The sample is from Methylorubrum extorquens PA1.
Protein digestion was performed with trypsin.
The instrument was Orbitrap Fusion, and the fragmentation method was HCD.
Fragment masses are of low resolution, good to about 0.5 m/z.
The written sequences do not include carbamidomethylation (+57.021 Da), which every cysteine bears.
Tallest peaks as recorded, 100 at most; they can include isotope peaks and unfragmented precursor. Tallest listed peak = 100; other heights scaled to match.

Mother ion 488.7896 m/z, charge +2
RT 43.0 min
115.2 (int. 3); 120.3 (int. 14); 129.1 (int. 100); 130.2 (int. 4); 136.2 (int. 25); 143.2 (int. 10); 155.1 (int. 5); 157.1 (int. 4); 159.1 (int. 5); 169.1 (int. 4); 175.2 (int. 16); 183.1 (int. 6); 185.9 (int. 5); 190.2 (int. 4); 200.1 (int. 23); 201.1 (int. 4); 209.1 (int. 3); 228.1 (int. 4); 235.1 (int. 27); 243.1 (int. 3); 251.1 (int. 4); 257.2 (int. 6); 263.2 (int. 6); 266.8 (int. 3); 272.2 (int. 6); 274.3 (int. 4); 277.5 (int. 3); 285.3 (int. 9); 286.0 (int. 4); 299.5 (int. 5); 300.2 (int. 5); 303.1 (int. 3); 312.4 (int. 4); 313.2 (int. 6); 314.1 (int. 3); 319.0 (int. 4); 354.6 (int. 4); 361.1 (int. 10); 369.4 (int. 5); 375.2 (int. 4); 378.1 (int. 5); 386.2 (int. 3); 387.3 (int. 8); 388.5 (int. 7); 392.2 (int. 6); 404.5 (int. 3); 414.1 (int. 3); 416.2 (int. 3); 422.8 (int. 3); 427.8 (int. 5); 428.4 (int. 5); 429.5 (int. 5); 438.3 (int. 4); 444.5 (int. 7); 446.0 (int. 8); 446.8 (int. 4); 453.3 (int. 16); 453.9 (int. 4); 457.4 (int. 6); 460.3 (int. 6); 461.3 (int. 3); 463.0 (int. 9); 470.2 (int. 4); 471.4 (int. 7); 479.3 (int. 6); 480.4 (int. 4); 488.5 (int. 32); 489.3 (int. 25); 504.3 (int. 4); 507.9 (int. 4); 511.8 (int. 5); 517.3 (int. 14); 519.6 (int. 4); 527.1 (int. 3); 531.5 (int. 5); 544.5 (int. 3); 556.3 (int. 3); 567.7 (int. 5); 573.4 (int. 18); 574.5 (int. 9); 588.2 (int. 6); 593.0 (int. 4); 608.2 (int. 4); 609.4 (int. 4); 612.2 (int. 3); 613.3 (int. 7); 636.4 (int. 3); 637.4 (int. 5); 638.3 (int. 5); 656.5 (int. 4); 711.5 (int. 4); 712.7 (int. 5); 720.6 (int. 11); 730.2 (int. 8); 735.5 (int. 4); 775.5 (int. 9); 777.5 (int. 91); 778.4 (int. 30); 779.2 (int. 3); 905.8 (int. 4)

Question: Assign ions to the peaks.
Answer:
175.2,y1
274.3,y2
573.4,y4
720.6,y5
361.1,y5^2+
777.5,y6
453.3,y7^2+
200.1,b2
157.1,y1-H2O
556.3,y4-NH3
183.1,b2-NH3
386.2,b4-H2O
120.3,imm(F)
159.1,imm(W)
574.5,y4 iso1
778.4,y6 iso1

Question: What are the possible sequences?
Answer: AKGFWIVR, probability 0.99